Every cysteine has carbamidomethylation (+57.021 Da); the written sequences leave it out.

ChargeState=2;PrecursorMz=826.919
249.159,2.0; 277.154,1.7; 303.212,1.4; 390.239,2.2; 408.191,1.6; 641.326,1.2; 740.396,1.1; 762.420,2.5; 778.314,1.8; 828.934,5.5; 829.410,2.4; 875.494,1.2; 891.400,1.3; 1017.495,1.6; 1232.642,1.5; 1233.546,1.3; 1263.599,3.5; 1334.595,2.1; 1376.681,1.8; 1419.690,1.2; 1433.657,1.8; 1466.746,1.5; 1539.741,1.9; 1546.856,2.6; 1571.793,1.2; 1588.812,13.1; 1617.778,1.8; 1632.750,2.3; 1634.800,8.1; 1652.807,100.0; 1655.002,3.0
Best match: IYIVM[Oxidation]NYVEHDLK (0.90)
Mods: oxidation on M5; Calculated monoisotopic mass: 1651.8280 Da; Matched intensity: 10%; Bonds covered: 6 of 12; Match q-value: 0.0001; Source protein: Cyclin-dependent kinase 11B (Cdk11b, P24788); Location: 501-513
Fragment matches: 249.159 (a2), 277.154 (b2), 390.239 (b3), 641.326 (y5), 740.396 (y6), 1017.495 (y8), 1263.599 (y10), 1376.681 (y11), 1539.741 (y12)

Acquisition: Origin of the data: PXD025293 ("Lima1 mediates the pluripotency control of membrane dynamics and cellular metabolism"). The sample analysed here came from Mus musculus. Sample conditions: treatment: proximity-dependent biotinylation of Lima1 interactors; extract: anti-biotin antibody enrichment of biotinylated peptides. Digestion was done with trypsin. The data come from timsTOF Pro. Processing: isotope clusters collapsed and converted to charge 1; other peaks left as measured.